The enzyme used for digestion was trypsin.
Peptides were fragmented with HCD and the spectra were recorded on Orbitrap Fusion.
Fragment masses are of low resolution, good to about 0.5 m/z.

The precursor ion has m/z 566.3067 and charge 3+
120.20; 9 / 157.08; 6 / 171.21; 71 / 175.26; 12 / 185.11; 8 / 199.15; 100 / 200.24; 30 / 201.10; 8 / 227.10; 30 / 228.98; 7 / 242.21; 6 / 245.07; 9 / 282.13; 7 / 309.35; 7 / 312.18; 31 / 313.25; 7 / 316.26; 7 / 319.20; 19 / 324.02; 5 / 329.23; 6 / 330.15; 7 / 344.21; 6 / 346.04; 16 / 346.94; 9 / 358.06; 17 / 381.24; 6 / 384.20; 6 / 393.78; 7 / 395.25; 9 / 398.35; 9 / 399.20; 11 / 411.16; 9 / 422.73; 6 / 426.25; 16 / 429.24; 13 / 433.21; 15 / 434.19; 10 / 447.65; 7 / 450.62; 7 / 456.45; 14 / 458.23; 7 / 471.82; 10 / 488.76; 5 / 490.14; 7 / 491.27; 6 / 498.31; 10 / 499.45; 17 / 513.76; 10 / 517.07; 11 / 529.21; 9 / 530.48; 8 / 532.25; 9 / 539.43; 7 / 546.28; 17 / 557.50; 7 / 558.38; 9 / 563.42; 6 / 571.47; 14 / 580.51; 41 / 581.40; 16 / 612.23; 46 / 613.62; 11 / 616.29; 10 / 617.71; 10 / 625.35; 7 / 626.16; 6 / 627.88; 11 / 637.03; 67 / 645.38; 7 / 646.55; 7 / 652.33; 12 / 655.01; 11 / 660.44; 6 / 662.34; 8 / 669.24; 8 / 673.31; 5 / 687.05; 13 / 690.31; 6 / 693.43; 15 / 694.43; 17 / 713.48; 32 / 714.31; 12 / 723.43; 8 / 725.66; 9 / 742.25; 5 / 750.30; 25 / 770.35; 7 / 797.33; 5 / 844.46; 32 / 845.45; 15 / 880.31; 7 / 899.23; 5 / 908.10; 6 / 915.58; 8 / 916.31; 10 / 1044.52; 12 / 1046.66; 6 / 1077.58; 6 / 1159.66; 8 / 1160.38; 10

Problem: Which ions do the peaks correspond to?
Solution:
175.26,y1
319.20,y3
456.45,y4
612.23,y6
713.48,y7
844.46,y8
422.73,y8++
915.58,y9
458.23,y9++
1044.52,y10
1159.66,y11
580.51,y11++
637.03,y12++
693.43,y13++
750.30,y14++
199.15,b2
312.18,b3
245.07,y2-NH3
171.21,a2
714.31,y7 isotope
845.45,y8 isotope

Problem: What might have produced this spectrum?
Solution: VVLILDEAMTGVHGSR
Chance of being right: 99%

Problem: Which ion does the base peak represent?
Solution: The peak at m/z 199.15 comes from b2, that is, the first 2 residues (VV), charge 1+.

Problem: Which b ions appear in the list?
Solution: b2 and b3.